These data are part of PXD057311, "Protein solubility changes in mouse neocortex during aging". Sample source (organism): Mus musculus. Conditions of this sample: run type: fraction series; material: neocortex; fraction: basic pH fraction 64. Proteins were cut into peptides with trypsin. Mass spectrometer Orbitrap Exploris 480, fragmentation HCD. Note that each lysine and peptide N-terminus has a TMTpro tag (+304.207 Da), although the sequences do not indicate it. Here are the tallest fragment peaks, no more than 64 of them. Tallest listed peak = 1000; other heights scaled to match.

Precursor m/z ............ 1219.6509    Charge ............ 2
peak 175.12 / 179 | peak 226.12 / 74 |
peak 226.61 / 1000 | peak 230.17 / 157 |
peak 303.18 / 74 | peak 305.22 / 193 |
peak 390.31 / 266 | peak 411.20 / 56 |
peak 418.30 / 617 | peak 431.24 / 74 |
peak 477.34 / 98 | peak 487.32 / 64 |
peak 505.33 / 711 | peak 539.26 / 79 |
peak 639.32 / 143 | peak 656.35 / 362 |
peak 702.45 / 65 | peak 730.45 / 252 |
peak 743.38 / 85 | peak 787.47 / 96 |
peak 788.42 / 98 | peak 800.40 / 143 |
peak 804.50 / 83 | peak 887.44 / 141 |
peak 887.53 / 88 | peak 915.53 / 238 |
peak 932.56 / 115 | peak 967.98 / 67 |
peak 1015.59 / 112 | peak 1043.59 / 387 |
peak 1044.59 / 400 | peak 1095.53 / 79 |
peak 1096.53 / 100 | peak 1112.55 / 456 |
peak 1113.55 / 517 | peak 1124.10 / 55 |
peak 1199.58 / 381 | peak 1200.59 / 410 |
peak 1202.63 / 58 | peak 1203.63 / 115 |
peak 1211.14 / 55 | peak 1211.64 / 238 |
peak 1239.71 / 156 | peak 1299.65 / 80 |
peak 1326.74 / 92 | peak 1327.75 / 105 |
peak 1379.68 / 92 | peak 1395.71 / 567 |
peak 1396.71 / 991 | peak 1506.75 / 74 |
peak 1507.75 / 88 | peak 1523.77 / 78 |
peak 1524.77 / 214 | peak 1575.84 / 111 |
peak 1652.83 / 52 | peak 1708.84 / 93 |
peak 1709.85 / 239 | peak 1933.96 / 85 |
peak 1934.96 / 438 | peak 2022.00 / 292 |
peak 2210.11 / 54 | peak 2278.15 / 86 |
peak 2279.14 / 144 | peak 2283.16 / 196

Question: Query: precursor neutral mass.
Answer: With 1.00728 as the proton mass, (m/z − 1.00728) × 2 = 2437.287 Da.

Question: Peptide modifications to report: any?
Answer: No, there is none to report.

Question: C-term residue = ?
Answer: Arginine (R).

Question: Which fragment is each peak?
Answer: y1 (175.12); int. PQ (226.12); y2 (303.18); cleaved tag (305.22); a1 (390.31); int. PQGQ (411.20); b1 (418.30); y3 (431.24); a2 (477.34); b2-H2O (487.32); b2 (505.33); int. PQGQQ (539.26); y5-NH3 (639.32); y5 (656.35); a4 (702.45); b4 (730.45); y6 (743.38); b5 (787.47); y7 (800.40); y8 (887.44); a6 (887.53); b6 (915.53); a7 (1015.59); b7 (1043.59); b7 iso1 (1044.59); y10-NH3 (1095.53); y10-NH3 iso1 (1096.53); y10 (1112.55); y10 iso1 (1113.55); y11 (1199.58); y11 iso1 (1200.59); precursor-NH3^2 (1211.14); b9 (1239.71); b10 (1326.74); b10 iso1 (1327.75); y13 (1395.71); y14-NH3 (1506.75); y14-NH3 iso1 (1507.75); y14 (1523.77); y16 (1708.84); y18 (1933.96)

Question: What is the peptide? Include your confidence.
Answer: LSPQGQQPVSPQSGSPQQQR
How sure: almost certain
Also possible: none

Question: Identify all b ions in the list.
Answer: b1, b2, b4, b5, b6, b7, b9 and b10.

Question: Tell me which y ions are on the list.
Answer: y1, y2, y3, y5, y6, y7, y8, y10, y11, y13, y14, y16 and y18.

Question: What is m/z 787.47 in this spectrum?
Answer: Assignment for m/z 787.47: b5, i.e. the first 5 residues (LSPQG), charge 1+.

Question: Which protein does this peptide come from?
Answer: Synapsin-3 (Syn3, Q8JZP2), residues 460 to 479.